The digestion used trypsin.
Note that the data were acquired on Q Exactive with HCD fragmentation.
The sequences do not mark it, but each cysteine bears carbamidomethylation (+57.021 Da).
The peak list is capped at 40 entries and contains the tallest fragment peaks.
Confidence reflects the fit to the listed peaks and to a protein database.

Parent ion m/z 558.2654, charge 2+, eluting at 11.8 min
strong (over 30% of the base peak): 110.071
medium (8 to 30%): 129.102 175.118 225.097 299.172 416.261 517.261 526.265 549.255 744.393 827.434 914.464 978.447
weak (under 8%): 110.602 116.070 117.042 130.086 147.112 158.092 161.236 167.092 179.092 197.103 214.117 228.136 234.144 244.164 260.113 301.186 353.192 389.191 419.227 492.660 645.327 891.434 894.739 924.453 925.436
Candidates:
* HSM[Oxidation]VNDQLR | confident
PTMs: oxidation on M3 | Molecular formula: C44H74N16O16S | Calculated mass: 1114.5189 Da | Error: -2.4 ppm | Explained intensity: 65% | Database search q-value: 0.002 | Observed mass: 1114.516 Da | Stretches of unproven order: H1-S2, N5-D6, Q7-L8
Interpreted peaks: 110.07 [imm(H)]; 225.10 [b2]; 914.46 [y8-CH4SO]; 526.27 [p-CH4SO++]; 827.43 [y7-CH4SO]; 175.12 [y1]; 416.26 [y3]; 744.39 [y6]; 549.26 [p-H2O++]; 645.33 [y5]; 158.09 [y1-NH3]; 197.10 [a2]; 891.43 [y7]; 214.12 [int VN]